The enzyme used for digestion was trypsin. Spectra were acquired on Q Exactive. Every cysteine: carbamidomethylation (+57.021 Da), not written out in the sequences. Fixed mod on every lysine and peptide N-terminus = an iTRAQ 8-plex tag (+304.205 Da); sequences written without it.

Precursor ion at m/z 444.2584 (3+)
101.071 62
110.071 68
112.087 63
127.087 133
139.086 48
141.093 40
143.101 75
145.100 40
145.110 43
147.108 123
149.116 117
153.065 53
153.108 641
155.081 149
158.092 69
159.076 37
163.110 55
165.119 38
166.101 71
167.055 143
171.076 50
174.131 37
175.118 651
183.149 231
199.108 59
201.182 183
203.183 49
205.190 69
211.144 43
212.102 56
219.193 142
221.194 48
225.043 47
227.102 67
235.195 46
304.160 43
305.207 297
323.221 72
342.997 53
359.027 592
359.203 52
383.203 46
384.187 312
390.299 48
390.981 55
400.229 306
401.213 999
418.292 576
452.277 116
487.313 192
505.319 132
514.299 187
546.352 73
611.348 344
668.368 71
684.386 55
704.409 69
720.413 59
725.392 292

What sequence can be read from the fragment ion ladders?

Precursor record: m/z 444.2584 | charge 3+ | neutral mass 1329.753 Da.

From the C-terminus, the y series, with water plus one proton (19.018) as its origin:
y1 175.118: +156.100 = R
y2 304.160: +129.042 = E
y3 401.213: +97.053 = P
y4 514.299: +113.086 = L/I
y5 611.348: +97.049 = P
y6 668.368: +57.020 = G
y7 725.392: +57.024 = G
Interval from the last y ion to the full peptide (MH+): 605.37 = residues not identified by this step

Starting from a proton (1.007), the b series reads from the N-terminus:
b1 418.292: +417.285 = L/I with the terminal +304.21
b2 505.319: +87.027 = S
b 720.413: +215.094 = a gap that may be N + T, or Q + S (this step gives no order)

The complement of y 725.392 lies 101.06 from b 505.319: T

The match is LSTGGPLPER (calculated mass 1329.756 Da). Telling L from I takes more than these masses.

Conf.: 0.99
Peak annotations: Imm-R-17 (112.087), GP-28 internal (127.087), GP internal (155.081), y1-17 (158.092), TG internal (159.076), y1 (175.118), PL-28 internal (183.149), PE-28 internal (199.108), PL internal (211.144), GGP internal (212.102), PE internal (227.102), y2 (304.160), y3-18 (383.203), y3-17 (384.187), a1 (390.299), y3 (401.213), b1 (418.292), b2-18 (487.313), b2 (505.319), y4 (514.299), y5 (611.348), y6 (668.368), b5 (720.413), y7 (725.392)